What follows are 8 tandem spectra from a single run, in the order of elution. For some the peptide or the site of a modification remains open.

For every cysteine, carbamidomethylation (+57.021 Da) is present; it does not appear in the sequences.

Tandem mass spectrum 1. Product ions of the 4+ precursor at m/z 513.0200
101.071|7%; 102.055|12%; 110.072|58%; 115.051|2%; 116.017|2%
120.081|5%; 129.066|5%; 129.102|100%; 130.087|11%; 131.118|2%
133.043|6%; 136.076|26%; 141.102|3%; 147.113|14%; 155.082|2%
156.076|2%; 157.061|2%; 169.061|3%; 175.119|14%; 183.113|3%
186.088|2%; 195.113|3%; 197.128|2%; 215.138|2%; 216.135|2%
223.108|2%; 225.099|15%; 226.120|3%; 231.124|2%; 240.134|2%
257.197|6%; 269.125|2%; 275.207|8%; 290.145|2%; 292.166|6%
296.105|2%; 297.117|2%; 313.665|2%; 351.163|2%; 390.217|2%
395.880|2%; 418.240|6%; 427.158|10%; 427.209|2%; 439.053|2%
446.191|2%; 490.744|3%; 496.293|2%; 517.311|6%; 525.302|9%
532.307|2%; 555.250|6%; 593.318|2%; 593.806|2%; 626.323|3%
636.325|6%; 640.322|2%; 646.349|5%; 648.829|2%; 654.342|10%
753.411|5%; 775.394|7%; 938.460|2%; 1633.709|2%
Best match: HSSDKVSKLEGQVESYKK (prob. 90%)
PTMs: none; Calculated mass: 2048.0538 Da; Precursor error: -1.4 ppm; Bonds covered: 8 of 17; Organism: Homo sapiens; Order not shown by the fragments: H1-S2, S3-D4, V6-Q12, S15-Y16
Annotated peaks: 147.113: y1 | 275.207: y2 | 525.302: y4 | 654.342: y5 | 753.411: y6 | 225.099: b2 | 427.158: b4 | 555.250: b5 | 648.829: b12^2+ | 129.102: y1-H2O | 130.087: y1-NH3 | 257.197: y2-H2O | 636.325: y5-H2O | 646.349: y11-NH3^2+ | 269.125: b5-H2O^2+ | 640.322: b12-NH3^2+ | 186.088: internal-GQ | 216.135: internal-SK | 292.166: internal-YK | 101.071: immonium Q | 102.055: immonium E | 110.072: immonium H | 136.076: immonium Y

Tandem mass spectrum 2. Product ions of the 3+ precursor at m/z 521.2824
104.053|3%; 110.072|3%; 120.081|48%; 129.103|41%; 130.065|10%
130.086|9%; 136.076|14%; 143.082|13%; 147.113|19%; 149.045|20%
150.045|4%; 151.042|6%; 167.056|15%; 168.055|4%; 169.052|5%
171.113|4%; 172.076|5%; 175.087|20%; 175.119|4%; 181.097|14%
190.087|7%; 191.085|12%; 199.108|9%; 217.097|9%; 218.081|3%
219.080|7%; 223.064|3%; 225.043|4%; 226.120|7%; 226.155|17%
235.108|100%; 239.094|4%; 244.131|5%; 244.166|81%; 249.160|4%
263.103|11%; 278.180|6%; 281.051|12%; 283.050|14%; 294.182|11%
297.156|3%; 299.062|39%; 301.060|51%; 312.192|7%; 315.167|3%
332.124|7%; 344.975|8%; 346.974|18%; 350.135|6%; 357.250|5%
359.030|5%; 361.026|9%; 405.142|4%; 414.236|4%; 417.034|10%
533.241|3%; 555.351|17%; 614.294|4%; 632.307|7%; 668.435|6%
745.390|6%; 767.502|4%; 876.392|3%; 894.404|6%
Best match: DFSMADKVLPTIPK (prob. 99%)
PTMs: none; Calculated mass: 1560.8222 Da; Precursor error: +2.0 ppm; Bonds covered: 8 of 13; Organism: Homo sapiens; Order not shown by the fragments: D1-F2, M4-K7, P10-T11
Annotated peaks: 147.113: y1 | 244.166: y2 | 357.250: y3 | 555.351: y5 | 278.180: y5^2+ | 668.435: y6 | 767.502: y7 | 263.103: b2 | 350.135: b3 | 894.404: b8 | 129.103: y1-H2O | 130.086: y1-NH3 | 226.155: y2-H2O | 332.124: b3-H2O | 876.392: b8-H2O | 235.108: a2 | 171.113: internal-PT-CO | 181.097: internal-PT-H2O | 191.085: internal-SM-CO | 199.108: internal-PT | 219.080: internal-SM | 244.131: internal-DK | 294.182: internal-LPT-H2O | 312.192: internal-LPT | 315.167: internal-ADK | 405.142: internal-SMAD | 414.236: internal-ADKV | 104.053: immonium M | 120.081: immonium F

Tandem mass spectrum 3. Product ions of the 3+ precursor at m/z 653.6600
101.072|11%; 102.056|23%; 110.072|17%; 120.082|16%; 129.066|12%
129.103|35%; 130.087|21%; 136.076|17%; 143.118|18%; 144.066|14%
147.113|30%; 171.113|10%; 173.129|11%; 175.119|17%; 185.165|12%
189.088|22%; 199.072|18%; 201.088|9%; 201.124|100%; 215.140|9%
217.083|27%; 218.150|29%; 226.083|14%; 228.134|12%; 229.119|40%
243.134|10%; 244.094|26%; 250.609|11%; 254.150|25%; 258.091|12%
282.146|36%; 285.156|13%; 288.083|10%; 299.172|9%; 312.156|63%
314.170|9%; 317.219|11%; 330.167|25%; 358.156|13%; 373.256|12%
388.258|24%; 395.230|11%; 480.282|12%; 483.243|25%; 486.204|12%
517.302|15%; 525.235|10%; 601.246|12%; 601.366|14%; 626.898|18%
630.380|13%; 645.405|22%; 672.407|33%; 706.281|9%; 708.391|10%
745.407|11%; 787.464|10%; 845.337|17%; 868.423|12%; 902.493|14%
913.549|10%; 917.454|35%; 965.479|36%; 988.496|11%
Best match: DTLVQGLNEAGDDLEAVAK at M+1 (prob. 40%) or DTLVQGLN[+0.9840]EAGDDLEAVAK (prob. 30%) or DTLVQ[+0.9840]GLNEAGDDLEAVAK (prob. 20%)
Organism: Homo sapiens
Annotated peaks (first sequence): 147.113: y1 | 218.150: y2 | 317.219: y3 | 388.258: y4 | 517.302: y5 | 630.380: y6 | 745.407: y7 | 917.454: y9 | 988.496: y10 | 217.083: b2 | 330.167: b3 | 129.103: y1-H2O | 130.087: y1-NH3 | 201.124: y2-NH3 | 199.072: b2-H2O | 312.156: b3-H2O | 189.088: a2 | 244.094: internal-AGD | 285.156: internal-VQG | 288.083: internal-GDD | 299.172: internal-QGL | 314.170: internal-LEA | 101.072: immonium Q | 102.056: immonium E

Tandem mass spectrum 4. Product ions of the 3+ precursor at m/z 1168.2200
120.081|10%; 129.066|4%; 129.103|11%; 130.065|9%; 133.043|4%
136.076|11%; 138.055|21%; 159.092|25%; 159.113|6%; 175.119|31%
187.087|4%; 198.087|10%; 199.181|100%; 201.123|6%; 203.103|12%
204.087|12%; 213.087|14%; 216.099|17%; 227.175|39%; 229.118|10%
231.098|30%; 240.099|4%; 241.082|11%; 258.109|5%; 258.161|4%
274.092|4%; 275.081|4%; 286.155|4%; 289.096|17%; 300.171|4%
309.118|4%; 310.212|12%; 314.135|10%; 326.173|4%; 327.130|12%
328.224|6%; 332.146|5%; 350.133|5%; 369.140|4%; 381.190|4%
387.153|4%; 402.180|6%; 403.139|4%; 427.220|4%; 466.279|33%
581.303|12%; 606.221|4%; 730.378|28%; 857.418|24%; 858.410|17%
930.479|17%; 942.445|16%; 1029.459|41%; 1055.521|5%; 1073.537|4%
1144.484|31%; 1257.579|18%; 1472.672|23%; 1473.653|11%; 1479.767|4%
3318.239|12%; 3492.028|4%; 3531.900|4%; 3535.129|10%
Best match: LITETNCQLWVVEEQSVSQIDGDFEDYKR at M+1 (prob. 80%)
Annotated peaks: 175.119: y1 | 466.279: y3 | 581.303: y4 | 857.418: y6 | 1029.459: y8 | 1144.484: y9 | 1257.579: y10 | 1472.672: y12 | 227.175: b2 | 328.224: b3 | 1073.537: b9 | 310.212: b3-H2O | 942.445: b8-H2O | 1055.521: b9-H2O | 199.181: a2 | 198.087: internal-TN-H2O | 201.123: internal-VE-CO | 203.103: internal-TE-CO | 213.087: internal-TE-H2O | 216.099: internal-TN | 229.118: internal-VE | 231.098: internal-TE | 240.099: internal-EQ-H2O | 258.109: internal-EQ | 258.161: internal-WV-CO | 275.081: internal-NC | 286.155: internal-WV | 289.096: internal-CQ | 300.171: internal-LW | 314.135: internal-TET-H2O | 332.146: internal-TET | 369.140: internal-EEQ-H2O | 387.153: internal-EEQ | 402.180: internal-CQL | 403.139: internal-NCQ | 120.081: immonium F | 133.043: immonium C(cam) | 136.076: immonium Y | 159.092: immonium W

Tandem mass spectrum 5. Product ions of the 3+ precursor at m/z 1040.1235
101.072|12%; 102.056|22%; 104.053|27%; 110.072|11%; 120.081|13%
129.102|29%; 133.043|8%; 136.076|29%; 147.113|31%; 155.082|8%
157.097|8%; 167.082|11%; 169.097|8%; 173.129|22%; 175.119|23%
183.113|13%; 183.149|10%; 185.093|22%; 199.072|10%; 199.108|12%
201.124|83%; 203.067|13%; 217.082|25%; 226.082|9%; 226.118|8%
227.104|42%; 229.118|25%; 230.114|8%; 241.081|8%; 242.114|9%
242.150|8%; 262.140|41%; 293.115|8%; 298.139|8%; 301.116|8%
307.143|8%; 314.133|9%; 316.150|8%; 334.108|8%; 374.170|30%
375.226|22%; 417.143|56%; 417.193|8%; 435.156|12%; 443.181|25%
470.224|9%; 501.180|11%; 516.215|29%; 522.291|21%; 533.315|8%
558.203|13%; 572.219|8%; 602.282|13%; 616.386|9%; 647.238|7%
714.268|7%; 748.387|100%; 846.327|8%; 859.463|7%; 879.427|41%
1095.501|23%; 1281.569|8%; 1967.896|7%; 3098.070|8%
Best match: DSMTVSEVTASISSPSEEDASEMPEFLDK (prob. 90%)
PTMs: none; Calculated mass: 3117.3530 Da; Precursor error: -1.4 ppm; Bonds covered: 11 of 28; Organism: Homo sapiens; Order not shown by the fragments: D1-S2, V5-E18, D19-A20, S21-E22, P24-E25
Annotated peaks: 147.113: y1 | 262.140: y2 | 375.226: y3 | 522.291: y4 | 748.387: y6 | 879.427: y7 | 1095.501: y9 | 1281.569: y11 | 203.067: b2 | 334.108: b3 | 435.156: b4 | 129.102: y1-H2O | 417.143: b4-H2O | 516.215: b5-H2O | 298.139: internal-VSE-H2O | 314.133: internal-PSE | 316.150: internal-VSE | 374.170: internal-PEF | 558.203: internal-PSEED | 602.282: internal-PEFLD | 102.056: immonium E | 104.053: immonium M | 120.081: immonium F

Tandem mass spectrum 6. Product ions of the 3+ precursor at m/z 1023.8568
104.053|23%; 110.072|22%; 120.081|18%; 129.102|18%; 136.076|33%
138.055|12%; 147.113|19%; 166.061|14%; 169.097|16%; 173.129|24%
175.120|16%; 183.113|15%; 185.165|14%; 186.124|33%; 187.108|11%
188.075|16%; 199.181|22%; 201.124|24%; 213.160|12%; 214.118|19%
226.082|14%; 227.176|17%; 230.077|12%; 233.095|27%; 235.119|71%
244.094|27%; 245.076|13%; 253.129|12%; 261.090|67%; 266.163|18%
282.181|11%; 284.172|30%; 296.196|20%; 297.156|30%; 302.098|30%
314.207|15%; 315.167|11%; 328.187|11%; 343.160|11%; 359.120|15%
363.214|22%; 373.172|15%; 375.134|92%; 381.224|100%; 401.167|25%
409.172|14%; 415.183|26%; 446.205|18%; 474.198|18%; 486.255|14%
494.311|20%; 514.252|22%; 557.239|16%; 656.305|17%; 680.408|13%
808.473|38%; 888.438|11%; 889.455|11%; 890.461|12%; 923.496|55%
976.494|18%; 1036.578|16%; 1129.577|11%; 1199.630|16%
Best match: MENVTVLGEDVIVNDELYLN[+0.9840]GASVLPHK (prob. 90%)
PTMs: deamidation on N20; Calculated mass: 3068.5376 Da; Precursor error: +3.6 ppm; Bonds covered: 12 of 27; Organism: Homo sapiens; Order not shown by the fragments: M1-E2, T5-L17, G21-A22, S23-V24
Annotated peaks: 147.113: y1 | 284.172: y2 | 381.224: y3 | 494.311: y4 | 680.408: y6 | 808.473: y8 | 923.496: y9 | 1036.578: y10 | 1199.630: y11 | 261.090: b2 | 375.134: b3 | 474.198: b4 | 129.102: y1-H2O | 266.163: y2-H2O | 363.214: y3-H2O | 557.239: b5-H2O | 656.305: b6-H2O | 233.095: a2 | 446.205: a4 | 169.097: internal-SV-H2O | 173.129: internal-VT-CO | 183.113: internal-VT-H2O | 185.165: internal-VL-CO | 186.124: internal-NV-CO | 187.108: internal-SV | 201.124: internal-VT | 213.160: internal-VL | 214.118: internal-NV | 226.082: internal-EN-H2O | 230.077: internal-ND | 235.119: internal-PH | 244.094: internal-EN | 245.076: internal-ED | 296.196: internal-TVL-H2O | 297.156: internal-NVT-H2O | 302.098: internal-GED | 314.207: internal-TVL | 315.167: internal-NVT | 328.187: internal-DVI | 343.160: internal-ENV | 359.120: internal-NDE | 401.167: internal-GEDV | 415.183: internal-LGED | 104.053: immonium M | 110.072: immonium H | 136.076: immonium Y

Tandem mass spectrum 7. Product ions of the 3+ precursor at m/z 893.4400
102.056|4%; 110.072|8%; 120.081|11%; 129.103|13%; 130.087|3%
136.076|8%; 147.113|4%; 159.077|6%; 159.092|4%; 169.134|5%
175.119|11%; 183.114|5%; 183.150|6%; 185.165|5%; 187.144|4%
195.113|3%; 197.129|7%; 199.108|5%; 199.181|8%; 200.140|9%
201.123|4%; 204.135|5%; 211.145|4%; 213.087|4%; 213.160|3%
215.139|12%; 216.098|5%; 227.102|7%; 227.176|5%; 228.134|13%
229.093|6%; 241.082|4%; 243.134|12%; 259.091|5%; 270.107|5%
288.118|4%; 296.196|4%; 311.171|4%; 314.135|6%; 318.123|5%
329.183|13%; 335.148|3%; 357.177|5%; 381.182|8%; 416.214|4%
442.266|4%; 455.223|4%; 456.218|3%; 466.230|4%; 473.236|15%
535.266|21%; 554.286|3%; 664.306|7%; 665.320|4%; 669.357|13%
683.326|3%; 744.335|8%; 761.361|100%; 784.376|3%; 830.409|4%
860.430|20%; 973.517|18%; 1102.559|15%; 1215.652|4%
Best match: LTNLEEFMAANNNLELVPESLCR at M+1 (prob. 90%)
PTMs: only the fixed ones; Calculated mass: 2676.2887 Da; Bonds covered: 12 of 22; Organism: Homo sapiens; Order not shown by the fragments: L1-T2, E5-N13, S20-L21
Annotated peaks: 175.119: y1 | 335.148: y2 | 535.266: y4 | 664.306: y5 | 761.361: y6 | 381.182: y6^2+ | 860.430: y7 | 973.517: y8 | 1102.559: y9 | 1215.652: y10 | 215.139: b2 | 329.183: b3 | 442.266: b4 | 318.123: y2-NH3 | 744.335: y6-NH3 | 197.129: b2-H2O | 311.171: b3-H2O | 554.286: b5-NH3 | 683.326: b6-NH3 | 187.144: a2 | 183.114: internal-SL-H2O | 185.165: internal-LV-CO | 199.108: internal-PE-CO | 200.140: internal-NL-CO | 201.123: internal-SL | 213.160: internal-LV | 216.098: internal-TN | 227.102: internal-PE | 228.134: internal-NL | 229.093: internal-NN | 241.082: internal-EE-H2O | 243.134: internal-LE | 259.091: internal-EE | 314.135: internal-PES | 357.177: internal-NLE | 456.218: internal-NNNL | 102.056: immonium E | 120.081: immonium F

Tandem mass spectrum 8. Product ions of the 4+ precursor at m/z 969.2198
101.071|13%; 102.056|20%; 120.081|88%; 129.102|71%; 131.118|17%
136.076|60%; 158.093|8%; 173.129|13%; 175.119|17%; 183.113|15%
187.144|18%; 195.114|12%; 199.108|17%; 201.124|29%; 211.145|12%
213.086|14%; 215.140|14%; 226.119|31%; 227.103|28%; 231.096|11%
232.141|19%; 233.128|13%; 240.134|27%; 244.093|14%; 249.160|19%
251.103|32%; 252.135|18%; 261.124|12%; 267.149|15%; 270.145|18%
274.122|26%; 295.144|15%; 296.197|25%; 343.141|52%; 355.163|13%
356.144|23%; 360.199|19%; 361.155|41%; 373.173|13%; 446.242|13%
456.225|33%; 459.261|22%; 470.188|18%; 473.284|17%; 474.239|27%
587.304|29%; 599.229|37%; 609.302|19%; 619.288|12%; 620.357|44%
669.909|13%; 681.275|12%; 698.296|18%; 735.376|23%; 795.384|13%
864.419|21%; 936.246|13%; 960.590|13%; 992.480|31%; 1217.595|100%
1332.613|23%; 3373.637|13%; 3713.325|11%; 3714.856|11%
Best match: LCSIIYPEENEVTEFFVTLEKDPQQEDFLQGR (prob. 90%)
PTMs: only the fixed ones; Calculated mass: 3872.8455 Da; Precursor error: +1.2 ppm; Bonds covered: 14 of 31; Organism: Homo sapiens; Order not shown by the fragments: L1-C2, I5-L19, E20-K21, P23-Q24
Annotated peaks: 175.119: y1 | 232.141: y2 | 360.199: y3 | 473.284: y4 | 620.357: y5 | 735.376: y6 | 864.419: y7 | 992.480: y8 | 1217.595: y10 | 609.302: y10^2+ | 1332.613: y11 | 795.384: y13^2+ | 274.122: b2 | 361.155: b3 | 474.239: b4 | 158.093: y1-NH3 | 343.141: b3-H2O | 456.225: b4-H2O | 446.242: a4 | 173.129: internal-SI-CO | 183.113: internal-SI-H2O | 187.144: internal-TL-CO | 199.108: internal-PE-CO | 201.124: internal-SI | 213.086: internal-DP | 215.140: internal-TL | 226.119: internal-PQ | 227.103: internal-PE | 231.096: internal-TE | 233.128: internal-YP-CO | 244.093: internal-EN | 261.124: internal-YP | 267.149: internal-FF-CO | 295.144: internal-FF | 355.163: internal-EKD-H2O | 356.144: internal-PEE | 373.173: internal-EKD | 470.188: internal-PEEN | 599.229: internal-PEENE | 101.071: immonium Q | 102.056: immonium E | 120.081: immonium F | 136.076: immonium Y

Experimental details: The sample under study is from Homo sapiens. The sample: strain: HUVEC (primary human umbilical vein endothelial cells); material: endothelial cells; extract: cytoplasmic protein fraction; treatment: untreated control; method: Q Exactive, data-dependent acquisition, label-free. Protease: trypsin. Fragmentation mode: HCD.